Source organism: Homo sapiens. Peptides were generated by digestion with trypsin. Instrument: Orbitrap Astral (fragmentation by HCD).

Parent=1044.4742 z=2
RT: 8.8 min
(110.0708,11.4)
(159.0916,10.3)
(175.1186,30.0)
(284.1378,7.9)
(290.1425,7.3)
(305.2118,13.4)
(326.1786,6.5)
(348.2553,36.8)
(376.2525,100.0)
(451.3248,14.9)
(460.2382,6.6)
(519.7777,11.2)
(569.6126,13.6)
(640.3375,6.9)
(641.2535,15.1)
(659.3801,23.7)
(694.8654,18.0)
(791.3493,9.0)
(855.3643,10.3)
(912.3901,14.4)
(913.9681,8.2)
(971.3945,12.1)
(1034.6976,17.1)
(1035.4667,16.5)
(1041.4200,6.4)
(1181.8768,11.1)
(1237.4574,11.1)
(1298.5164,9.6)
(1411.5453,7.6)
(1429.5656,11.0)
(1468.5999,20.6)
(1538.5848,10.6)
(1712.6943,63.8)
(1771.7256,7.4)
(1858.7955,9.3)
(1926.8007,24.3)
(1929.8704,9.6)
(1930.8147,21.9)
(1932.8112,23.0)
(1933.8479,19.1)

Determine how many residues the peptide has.
14 residues in total.

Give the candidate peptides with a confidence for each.
[+304.2071]-APWMEQEGSEYWDR (confident, 99%)

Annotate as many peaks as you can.
159.0916 (imm(W)) | 175.1186 (y1) | 284.1378 (PW internal) | 290.1425 (y2) | 305.2118 (whole tag) | 348.2553 (a1) | 376.2525 (b1) | 641.2535 (y10-NH3²⁺) | 659.3801 (b3) | 855.3643 (y6) | 912.3901 (y7) | 1035.4667 (precursor-H2O²⁺) | 1041.4200 (y8) | 1298.5164 (y10) | 1411.5453 (y11-H2O) | 1429.5656 (y11) | 1712.6943 (y13)

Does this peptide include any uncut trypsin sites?
No missed cleavages.